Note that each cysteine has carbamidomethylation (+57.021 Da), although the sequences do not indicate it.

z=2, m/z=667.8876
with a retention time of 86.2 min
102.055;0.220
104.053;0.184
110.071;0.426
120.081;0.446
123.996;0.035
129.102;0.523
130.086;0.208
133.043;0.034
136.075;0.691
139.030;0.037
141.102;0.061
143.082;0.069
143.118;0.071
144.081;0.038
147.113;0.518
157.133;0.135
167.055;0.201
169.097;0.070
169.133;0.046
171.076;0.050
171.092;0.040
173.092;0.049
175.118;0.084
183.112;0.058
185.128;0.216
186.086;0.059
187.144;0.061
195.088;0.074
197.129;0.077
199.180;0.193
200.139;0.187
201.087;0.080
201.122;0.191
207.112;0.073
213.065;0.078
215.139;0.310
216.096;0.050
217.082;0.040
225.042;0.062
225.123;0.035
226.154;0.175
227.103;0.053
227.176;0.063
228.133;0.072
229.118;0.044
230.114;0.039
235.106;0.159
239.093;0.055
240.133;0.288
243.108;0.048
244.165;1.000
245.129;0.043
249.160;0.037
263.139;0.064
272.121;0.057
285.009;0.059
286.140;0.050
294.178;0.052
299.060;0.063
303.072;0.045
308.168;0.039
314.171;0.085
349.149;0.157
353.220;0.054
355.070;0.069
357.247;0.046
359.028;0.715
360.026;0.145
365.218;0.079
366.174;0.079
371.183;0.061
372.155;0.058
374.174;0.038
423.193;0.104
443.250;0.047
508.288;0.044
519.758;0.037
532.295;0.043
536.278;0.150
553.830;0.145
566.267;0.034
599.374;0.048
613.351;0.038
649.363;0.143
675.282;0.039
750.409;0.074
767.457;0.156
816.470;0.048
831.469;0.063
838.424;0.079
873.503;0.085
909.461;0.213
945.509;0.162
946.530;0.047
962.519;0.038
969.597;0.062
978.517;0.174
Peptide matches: {"VEHGILSIEIPK": "99%"}
Calculated mass: 1333.7606 Da
Bonds covered: 9 of 11
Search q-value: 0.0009
Neutral mass: 1333.761 Da
Residues the ladder does not order: V1-E2, I8-E9
Marked peaks:
mz,ion
102.06,immonium E
110.07,immonium H
129.10,y1-H2O
130.09,y1-NH3
147.11,y1
201.12,a2
226.15,y2-H2O
229.12,b2
244.17,y2
308.17,internal-HGI
357.25,y3
366.17,b3
423.19,b4
443.25,internal-LSIE
508.29,a5
536.28,b5
553.83,y10^2
599.37,y5
649.36,b6
831.47,b8-H2O
969.60,y9
978.52,b9

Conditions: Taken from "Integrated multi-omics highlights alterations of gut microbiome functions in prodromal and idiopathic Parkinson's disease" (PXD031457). Proteolytic enzyme: trypsin. MS used: Q Exactive HF.